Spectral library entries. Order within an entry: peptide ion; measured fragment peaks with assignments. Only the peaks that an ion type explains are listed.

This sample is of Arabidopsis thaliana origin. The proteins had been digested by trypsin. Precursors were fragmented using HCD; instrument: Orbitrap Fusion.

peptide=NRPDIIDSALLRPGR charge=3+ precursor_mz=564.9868
1095.582;57 [b10],
984.561;27 [y9],
982.492;99 [b9],
967.530;67 [y9-NH3],
954.495;28 [a9],
911.461;47 [b8],
893.449;32 [b8-H2O],
824.425;359 [b7],
807.394;23 [b7-NH3],
765.471;39 [y7-NH3],
759.923;70 [b14++],
711.906;684 [y13++],
709.399;49 [b6],
694.434;112 [y6-NH3],
682.886;76 [b12++],
663.379;64 [y12++],
605.867;358 [y11++],
596.314;195 [b5],
581.352;163 [y5-NH3],
559.313;481 [precursor-NH3+++],
558.986;106 [precursor-H2O+++],
554.285;27 [int. PDIID],
549.323;72 [y10++],
492.784;57 [y9++],
483.231;245 [b4],
482.744;28 [b9-H2O++],
475.278;61 [y13+++ 13C],
474.940;58 [y13+++],
468.266;86 [y4-NH3],
456.233;30 [b8++],
435.269;999 [y8++],
356.234;25 [y6++],
355.204;24 [b6++],
347.723;26 [y6-NH3++],
329.192;140 [y3],
326.171;32 [int. PDI],
312.163;25 [y3-NH3],
299.692;26 [y5++],
271.151;154 [b2],
254.124;194 [b2-NH3],
229.117;23 [int. DI],
213.086;51 [int. PD],
175.118;67 [y1]
Confidence: confident